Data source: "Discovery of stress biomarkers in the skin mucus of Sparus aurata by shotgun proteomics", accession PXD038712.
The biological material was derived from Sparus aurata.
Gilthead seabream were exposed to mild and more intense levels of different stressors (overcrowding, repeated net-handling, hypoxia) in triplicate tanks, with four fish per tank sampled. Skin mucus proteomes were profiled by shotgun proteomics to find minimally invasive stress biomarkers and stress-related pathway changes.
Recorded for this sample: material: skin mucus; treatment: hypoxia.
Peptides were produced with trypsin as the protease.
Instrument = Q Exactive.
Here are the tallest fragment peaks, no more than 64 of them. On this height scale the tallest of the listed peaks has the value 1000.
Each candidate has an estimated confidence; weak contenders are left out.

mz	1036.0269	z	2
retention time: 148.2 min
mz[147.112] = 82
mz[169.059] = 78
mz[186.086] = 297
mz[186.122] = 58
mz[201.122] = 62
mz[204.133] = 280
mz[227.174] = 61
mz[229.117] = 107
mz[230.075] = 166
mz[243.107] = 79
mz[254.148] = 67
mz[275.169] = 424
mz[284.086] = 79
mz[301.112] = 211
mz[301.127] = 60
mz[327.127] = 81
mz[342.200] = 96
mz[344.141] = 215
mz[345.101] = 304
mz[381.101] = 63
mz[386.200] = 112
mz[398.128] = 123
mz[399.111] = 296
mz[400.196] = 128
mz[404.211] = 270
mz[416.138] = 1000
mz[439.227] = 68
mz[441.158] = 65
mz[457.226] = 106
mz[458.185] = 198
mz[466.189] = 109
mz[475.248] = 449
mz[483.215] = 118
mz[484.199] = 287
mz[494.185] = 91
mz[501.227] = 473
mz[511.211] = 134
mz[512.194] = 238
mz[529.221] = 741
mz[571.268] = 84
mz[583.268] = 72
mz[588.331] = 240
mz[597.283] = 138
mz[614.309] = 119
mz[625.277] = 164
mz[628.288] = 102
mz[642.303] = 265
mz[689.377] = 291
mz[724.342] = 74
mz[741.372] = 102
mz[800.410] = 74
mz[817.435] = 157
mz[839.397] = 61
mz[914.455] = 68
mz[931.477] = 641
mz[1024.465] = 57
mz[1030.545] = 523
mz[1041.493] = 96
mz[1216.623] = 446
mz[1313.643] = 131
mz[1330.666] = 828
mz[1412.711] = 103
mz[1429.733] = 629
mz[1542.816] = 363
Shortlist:
#1 ANDDIIVNWVNQTLAEAGK (prob. 98%)
Explained intensity: 90% | Bonds covered: 17 of 18 | Residues the ladder does not order: A1-N2
Fragment matches: 147.112 (y1), 169.059 (b2-NH3), 186.086 (b2), 186.122 (y2-H2O), 201.122 (int(DI-CO)), 204.133 (y2), 227.174 (int(II)), 229.117 (int(DI)), 230.075 (int(ND)), 243.107 (int(NQ)), 275.169 (y3), 284.086 (b3-NH3), 301.112 (b3), 301.127 (int(NW)), 342.200 (int(DII)), 344.141 (int(DDI)), 345.101 (int(NDD)), 386.200 (y4-H2O), 398.128 (b4-H2O), 399.111 (b4-NH3), 400.196 (int(VNW)), 404.211 (y4), 416.138 (b4), 457.226 (int(DDII)), 458.185 (int(NDDI)), 475.248 (y5), 501.227 (a5), 511.211 (b5-H2O), 512.194 (b5-NH3), 529.221 (b5), 588.331 (y6), 614.309 (a6), 625.277 (b6-NH3), 642.303 (b6), 689.377 (y7), 724.342 (b7-NH3), 741.372 (b7), 800.410 (y8-NH3), 817.435 (y8), 914.455 (y9-NH3), 931.477 (y9), 1024.465 (b9-NH3), 1030.545 (y10), 1041.493 (b9), 1216.623 (y11), 1313.643 (y12-NH3), 1330.666 (y12), 1412.711 (y13-NH3), 1429.733 (y13), 1542.816 (y14)